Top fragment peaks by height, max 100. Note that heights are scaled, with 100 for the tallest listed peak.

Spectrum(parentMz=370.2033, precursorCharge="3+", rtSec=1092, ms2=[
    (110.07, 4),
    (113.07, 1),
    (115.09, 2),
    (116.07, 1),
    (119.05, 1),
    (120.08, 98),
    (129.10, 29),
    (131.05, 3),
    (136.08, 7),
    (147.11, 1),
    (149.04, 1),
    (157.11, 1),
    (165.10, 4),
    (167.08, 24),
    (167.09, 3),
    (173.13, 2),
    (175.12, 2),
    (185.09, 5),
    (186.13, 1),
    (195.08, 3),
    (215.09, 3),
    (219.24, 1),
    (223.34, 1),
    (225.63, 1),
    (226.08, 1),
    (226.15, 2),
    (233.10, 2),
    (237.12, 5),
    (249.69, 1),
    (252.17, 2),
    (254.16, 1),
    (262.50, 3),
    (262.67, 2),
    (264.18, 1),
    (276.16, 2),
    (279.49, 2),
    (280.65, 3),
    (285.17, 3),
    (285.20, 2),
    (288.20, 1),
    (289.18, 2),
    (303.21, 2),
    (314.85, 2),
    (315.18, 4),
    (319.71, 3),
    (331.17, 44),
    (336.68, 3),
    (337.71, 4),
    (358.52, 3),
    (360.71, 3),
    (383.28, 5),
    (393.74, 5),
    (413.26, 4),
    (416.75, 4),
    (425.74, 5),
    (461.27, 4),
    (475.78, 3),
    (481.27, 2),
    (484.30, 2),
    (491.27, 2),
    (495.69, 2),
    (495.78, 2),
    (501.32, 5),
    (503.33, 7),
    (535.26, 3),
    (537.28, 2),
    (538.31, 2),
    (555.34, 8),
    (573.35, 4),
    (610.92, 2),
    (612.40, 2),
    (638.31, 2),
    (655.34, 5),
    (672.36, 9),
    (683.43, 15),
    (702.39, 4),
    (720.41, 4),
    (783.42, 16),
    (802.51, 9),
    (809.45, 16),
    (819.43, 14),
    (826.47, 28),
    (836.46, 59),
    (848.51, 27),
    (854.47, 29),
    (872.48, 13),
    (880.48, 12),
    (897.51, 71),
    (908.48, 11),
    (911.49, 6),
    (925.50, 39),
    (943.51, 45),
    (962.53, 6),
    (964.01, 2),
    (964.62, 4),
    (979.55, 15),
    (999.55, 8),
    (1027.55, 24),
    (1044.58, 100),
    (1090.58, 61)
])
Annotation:
y(2) +AF: 237.12
y(6): 720.41
y(6)^2: 360.71
y(7) +K: 848.51
y(8) +M: 979.55
b(7): 872.48
b(8) +A: 943.51
y(8)-NH3: 962.53
b(5)-H2O: 655.34
b(6)-H2O: 783.42
b(7)-H2O: 854.47
b(8)-H2O: 925.50
a(2): 233.10
int KQR: 413.26
int QRKA: 484.30
imm. F: 120.08
Top candidate: EMKQRKAAF
How sure: 98%
PTMs: none | Molecular formula: C48H81N15O13S | Monoisotopic mass: 1107.5859 Da | Explained intensity: 30% | Bond coverage: 5 of 8 | Protein: EF-hand domain-containing protein D2 (EFHD2, Q96C19) | Position in protein: 224-232

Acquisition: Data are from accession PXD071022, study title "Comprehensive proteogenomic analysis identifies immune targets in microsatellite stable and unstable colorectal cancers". Material from Homo sapiens was analysed. Was there a digestion step? No, the peptides were measured without protease treatment. MS/MS acquired on Orbitrap Ascend.